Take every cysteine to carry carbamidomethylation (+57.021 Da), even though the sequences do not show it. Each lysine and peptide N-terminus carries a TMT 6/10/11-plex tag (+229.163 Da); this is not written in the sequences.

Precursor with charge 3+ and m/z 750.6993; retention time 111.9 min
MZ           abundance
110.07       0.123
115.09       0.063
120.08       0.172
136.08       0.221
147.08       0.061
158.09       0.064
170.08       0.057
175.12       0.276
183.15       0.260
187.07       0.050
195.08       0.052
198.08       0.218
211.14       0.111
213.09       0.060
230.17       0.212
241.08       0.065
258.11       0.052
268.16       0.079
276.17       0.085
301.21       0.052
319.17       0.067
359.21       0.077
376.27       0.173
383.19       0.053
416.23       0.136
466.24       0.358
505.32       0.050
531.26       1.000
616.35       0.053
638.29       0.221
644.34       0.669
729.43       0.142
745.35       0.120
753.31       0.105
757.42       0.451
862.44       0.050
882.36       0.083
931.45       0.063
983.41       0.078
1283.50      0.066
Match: ADDLLPLGDQTQ[Deamidated]DGDFGSR (prob. 98%)
Modifications: deamidation on Q12 | Calculated mass: 2249.0651 Da | Organism: Homo sapiens | Neutral mass: 2249.076 Da
Fragment ions:
- 175.12: y1+
- 319.17: y3+
- 466.24: y4+
- 638.29: y6+
- 753.31: y7+
- 882.36: y8+
- 983.41: y9+
- 1283.50: y12+
- 301.21: b1+
- 416.23: b2+
- 531.26: b3+
- 644.34: b4+
- 757.42: b5+
- 158.09: y1-NH3+
- 729.43: a5+
- 183.15: int. LP-CO
- 211.14: int. LP
- 268.16: int. PLG
- 383.19: int. PLGD
- 120.08: imm(F)
- 230.17: intact tag

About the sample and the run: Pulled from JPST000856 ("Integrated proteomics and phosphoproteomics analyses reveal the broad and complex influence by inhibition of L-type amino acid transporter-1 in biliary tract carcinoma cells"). This one is from Homo sapiens. Conditions of this sample: strain: HuCCT1; material: biliary tract cancer cells; extract: whole proteome. The digesting enzyme was trypsin. Spectra were acquired on Q Exactive.